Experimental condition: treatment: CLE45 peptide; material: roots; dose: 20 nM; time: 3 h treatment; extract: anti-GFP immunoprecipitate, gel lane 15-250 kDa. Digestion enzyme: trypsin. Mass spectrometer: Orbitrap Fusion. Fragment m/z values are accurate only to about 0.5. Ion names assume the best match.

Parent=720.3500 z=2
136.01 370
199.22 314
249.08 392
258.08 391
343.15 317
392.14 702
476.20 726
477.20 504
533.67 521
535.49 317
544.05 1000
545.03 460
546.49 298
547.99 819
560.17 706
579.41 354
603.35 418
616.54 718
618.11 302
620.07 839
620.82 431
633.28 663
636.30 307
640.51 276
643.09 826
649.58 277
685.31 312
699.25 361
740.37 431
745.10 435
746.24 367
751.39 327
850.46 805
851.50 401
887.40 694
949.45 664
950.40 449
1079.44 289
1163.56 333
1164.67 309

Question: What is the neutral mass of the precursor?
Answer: It comes to 1438.685 Da, via (m/z − 1.00728) × 2.

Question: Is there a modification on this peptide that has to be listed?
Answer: No modifications to list.

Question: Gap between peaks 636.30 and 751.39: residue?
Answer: They sit 115.09 apart, and that matches aspartate (D) (residue mass 115.03).

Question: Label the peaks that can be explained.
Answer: immonium Y at 136.01, a2 at 249.08, b3 at 392.14, y6 at 636.30, y7 at 751.39, y8 at 850.46, y8 isotope at 851.50, y9 at 949.45, y9 isotope at 950.40, y11 at 1163.56, y11 isotope at 1164.67

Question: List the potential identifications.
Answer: {"LYDVVVDSEDTGK": "99%"}

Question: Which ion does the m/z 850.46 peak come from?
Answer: The ion y8 gives the peak at m/z 850.46; it corresponds to the last 8 residues (VDSEDTGK), charge 1+.

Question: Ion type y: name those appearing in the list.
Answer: y6, y7, y8, y9 and y11.